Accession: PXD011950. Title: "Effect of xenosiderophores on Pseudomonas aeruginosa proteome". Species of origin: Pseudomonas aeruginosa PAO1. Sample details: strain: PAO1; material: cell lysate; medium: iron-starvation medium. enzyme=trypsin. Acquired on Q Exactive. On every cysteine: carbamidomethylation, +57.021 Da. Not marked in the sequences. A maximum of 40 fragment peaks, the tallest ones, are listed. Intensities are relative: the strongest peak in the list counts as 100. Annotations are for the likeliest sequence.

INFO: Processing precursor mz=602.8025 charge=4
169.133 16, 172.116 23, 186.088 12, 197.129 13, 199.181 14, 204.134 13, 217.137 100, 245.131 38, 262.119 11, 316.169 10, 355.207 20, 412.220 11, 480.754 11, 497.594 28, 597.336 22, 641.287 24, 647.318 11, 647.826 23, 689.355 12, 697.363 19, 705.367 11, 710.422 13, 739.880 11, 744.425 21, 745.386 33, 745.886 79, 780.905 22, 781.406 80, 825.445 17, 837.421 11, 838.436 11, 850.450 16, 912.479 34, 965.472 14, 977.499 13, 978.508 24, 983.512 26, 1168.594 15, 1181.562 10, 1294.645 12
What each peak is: y3 355.207, y5 597.336, y6 710.422, y7 825.445, y8 912.479, y9 983.512, y11 1168.594, b5 641.287, b9 965.472, internal-GGF 262.119
Putative IDs: {"MMIHQPLGGFQGQASDIEIHAK": 0.90}
Chemical formula: C105H166N30O31S2 | Precursor mass error: +1.3 ppm | Share of listed intensity explained: 22% | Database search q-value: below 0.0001 | Neutral mass: 2407.181 Da | Residues the ladder does not order: M1-Q5, P6-G9, F10-Q11, G12-Q13, E18-I19, H20-K22